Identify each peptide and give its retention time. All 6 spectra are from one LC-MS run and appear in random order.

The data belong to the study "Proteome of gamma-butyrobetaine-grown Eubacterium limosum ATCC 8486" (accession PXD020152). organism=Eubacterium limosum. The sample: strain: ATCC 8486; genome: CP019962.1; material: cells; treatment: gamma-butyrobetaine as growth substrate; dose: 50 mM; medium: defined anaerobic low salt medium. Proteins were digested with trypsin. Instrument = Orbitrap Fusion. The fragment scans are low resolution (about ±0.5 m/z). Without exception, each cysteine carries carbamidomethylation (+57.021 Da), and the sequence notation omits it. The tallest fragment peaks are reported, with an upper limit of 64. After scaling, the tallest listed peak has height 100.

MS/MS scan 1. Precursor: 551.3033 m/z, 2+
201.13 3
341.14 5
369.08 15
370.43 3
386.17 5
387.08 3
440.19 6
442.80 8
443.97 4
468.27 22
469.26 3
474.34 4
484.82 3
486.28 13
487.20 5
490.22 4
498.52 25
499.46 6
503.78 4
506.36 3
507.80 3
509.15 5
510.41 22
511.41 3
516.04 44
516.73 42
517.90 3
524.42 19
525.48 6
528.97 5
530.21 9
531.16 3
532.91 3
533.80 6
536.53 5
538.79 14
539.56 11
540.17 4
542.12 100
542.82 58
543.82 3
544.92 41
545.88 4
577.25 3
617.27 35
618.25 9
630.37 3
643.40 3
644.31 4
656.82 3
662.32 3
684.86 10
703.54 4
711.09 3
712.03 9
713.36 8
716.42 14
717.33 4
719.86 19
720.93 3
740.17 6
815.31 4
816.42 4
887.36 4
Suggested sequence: QSAVVPEMLK (almost certain)
Peak annotations: b_4-NH3+ = 369.08 | b_4+ = 386.17 | b_5-NH3+ = 468.27 | b_5-NH3+ isotope = 469.26 | precursor-H2O++ = 542.12 | y_5+ = 617.27 | y_5+ isotope = 618.25 | y_6+ = 716.42 | y_6+ isotope = 717.33
Retention time: 27.9 min

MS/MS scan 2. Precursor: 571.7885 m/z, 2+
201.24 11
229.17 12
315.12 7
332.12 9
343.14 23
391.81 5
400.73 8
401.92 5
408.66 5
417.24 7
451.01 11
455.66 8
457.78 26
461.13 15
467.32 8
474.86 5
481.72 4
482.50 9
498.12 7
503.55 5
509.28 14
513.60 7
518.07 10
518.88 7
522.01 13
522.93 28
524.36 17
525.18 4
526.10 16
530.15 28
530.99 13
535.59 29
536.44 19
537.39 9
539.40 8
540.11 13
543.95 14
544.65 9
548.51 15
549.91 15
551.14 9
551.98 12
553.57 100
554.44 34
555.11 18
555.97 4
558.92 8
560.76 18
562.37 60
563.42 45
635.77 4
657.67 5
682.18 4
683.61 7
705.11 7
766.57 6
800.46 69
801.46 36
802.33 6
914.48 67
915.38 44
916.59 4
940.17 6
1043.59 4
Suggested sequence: VENPELEQGK (almost certain)
Peak annotations: a_2+ = 201.24 | b_2+ = 229.17 | y_3+ = 332.12 | b_3+ = 343.14 | y_7++ = 400.73 | y_8++ = 457.78 | y_4+ = 461.13 | precursor-H2O++ = 562.37 | b_6+ = 682.18 | y_7+ = 800.46 | y_7+ isotope = 801.46 | y_8+ = 914.48 | y_8+ isotope = 915.38 | y_9+ = 1043.59
Retention time: 21.1 min

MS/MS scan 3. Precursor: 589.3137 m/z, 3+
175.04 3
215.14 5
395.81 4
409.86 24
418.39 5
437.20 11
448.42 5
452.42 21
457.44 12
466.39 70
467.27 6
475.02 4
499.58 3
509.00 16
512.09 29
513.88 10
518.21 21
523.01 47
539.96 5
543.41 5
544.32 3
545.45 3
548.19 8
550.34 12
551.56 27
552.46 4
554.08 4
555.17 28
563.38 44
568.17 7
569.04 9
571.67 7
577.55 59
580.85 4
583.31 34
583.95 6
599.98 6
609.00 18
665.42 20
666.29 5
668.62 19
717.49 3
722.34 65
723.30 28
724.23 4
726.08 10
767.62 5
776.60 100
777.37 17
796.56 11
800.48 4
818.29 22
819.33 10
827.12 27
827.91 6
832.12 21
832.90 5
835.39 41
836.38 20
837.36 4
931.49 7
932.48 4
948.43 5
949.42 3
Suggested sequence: LTTDHLHIIGDIFDR (almost certain)
Peak annotations: y_1+ = 175.04 | b_2+ = 215.14 | b_7++ = 409.86 | y_7++ = 418.39 | y_3+ = 437.20 | b_8-H2O++ = 457.44 | b_8++ = 466.39 | y_8++ = 475.02 | b_9-H2O++ = 513.88 | y_13+++ = 518.21 | b_9++ = 523.01 | y_9++ = 543.41 | y_4+ = 550.34 | b_10++ = 551.56 | b_5+ = 568.17 | precursor-H2O+++ = 583.31 | b_11++ = 609.00 | y_5+ or b_12++ = 665.42 | y_11++ = 668.62 | y_6+ = 722.34 | y_6+ isotope = 723.30 | y_12++ = 726.08 | y_13++ = 776.60 | b_14++ = 796.56 | b_7-H2O+ = 800.48 | y_14++ = 827.12 | y_7+ = 835.39 | y_7+ isotope = 836.38 | b_8+ = 931.49 | b_8+ isotope = 932.48 | y_8+ = 948.43 | y_8+ isotope = 949.42
Retention time: 32.1 min

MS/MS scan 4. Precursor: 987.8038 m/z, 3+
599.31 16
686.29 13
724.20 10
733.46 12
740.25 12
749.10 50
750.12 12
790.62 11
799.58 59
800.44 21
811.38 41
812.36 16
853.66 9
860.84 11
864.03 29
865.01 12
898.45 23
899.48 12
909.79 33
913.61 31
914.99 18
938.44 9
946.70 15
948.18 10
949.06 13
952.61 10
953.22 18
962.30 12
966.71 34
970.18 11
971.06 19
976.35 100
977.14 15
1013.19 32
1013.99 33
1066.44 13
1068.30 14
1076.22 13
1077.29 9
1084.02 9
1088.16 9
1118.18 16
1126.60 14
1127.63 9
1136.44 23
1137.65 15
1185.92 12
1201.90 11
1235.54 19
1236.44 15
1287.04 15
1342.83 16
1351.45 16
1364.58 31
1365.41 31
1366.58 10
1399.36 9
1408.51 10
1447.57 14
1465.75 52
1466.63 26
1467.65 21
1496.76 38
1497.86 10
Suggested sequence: WM[Oxidation]M[Oxidation]DIVQEAVETPLCIDSPDPEILK (almost certain)
Peak annotations: y_5+ = 599.31 | b_12++ = 733.46 | y_13++ = 749.10 | y_14++ = 799.58 | y_7+ = 811.38 | y_7+ isotope = 812.36 | y_15++ = 864.03 | y_8+ = 898.45 | y_8+ isotope = 899.48 | y_16++ = 913.61 | y_17++ = 949.06 | y_18++ = 1013.99 | b_18++ = 1076.22 | y_10+ = 1126.60 | y_10+ isotope = 1127.63 | b_9+ = 1136.44 | b_10+ = 1235.54 | b_10+ isotope = 1236.44 | b_23-H2O++ = 1342.83 | b_11+ = 1364.58 | b_11+ isotope = 1365.41 | b_24-H2O++ = 1399.36 | b_12-H2O+ = 1447.57 | b_12+ = 1465.75 | b_12+ isotope = 1466.63 | y_13+ = 1496.76 | y_13+ isotope = 1497.86
Retention time: 41.6 min

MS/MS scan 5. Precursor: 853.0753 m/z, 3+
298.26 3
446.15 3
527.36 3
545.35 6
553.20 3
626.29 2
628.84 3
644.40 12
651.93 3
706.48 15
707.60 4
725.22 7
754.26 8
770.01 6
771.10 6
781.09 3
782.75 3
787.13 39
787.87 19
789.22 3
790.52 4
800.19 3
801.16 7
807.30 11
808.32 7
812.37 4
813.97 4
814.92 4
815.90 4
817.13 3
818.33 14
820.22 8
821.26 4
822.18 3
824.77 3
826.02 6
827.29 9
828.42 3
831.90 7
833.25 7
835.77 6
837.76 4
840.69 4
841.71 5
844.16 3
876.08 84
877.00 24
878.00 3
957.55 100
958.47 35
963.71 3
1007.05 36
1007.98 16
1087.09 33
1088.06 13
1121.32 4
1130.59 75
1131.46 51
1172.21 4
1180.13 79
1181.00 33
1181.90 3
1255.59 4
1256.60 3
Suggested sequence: VVVSCVYPLERPCEVYTDSER (almost certain)
Peak annotations: b_3+ = 298.26 | b_5-H2O+ = 527.36 | b_5+ = 545.35 | b_6-H2O+ = 626.29 | b_6+ = 644.40 | b_11++ = 651.93 | y_11++ = 706.48 | y_18+++ = 754.26 | y_19+++ = 787.13 | b_7+ = 807.30 | y_13-H2O++ = 818.33 | y_20+++ = 820.22 | y_13++ = 827.29 | y_14++ = 876.08 | y_15++ = 957.55 | y_16++ = 1007.05 | y_17++ = 1087.09 | y_18++ = 1130.59 | y_19++ = 1180.13 | y_10+ = 1255.59 | y_10+ isotope = 1256.60
Retention time: 30.0 min

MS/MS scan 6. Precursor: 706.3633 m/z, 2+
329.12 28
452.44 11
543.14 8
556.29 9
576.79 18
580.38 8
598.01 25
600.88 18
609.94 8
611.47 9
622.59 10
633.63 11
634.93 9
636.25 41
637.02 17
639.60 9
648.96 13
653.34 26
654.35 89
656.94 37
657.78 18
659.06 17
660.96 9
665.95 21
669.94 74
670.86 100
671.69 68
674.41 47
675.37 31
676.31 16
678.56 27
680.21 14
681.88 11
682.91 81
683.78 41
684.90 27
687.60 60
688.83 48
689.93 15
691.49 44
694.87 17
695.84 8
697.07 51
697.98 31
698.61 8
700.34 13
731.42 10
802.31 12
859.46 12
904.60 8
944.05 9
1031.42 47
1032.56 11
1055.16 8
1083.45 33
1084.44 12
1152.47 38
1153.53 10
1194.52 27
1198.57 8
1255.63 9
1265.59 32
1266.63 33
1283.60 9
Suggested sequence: RGDITSTATQYAK (almost certain)
Peak annotations: b_3+ = 329.12 | b_9++ = 452.44 | b_5+ = 543.14 | precursor-H2O++ = 697.07 | b_7+ = 731.42 | b_8+ = 802.31 | b_10+ = 1031.42 | b_10+ isotope = 1032.56 | y_10+ = 1083.45 | y_10+ isotope = 1084.44 | b_11+ = 1194.52 | y_11+ = 1198.57 | y_12+ = 1255.63 | b_12+ = 1265.59
Retention time: 22.7 min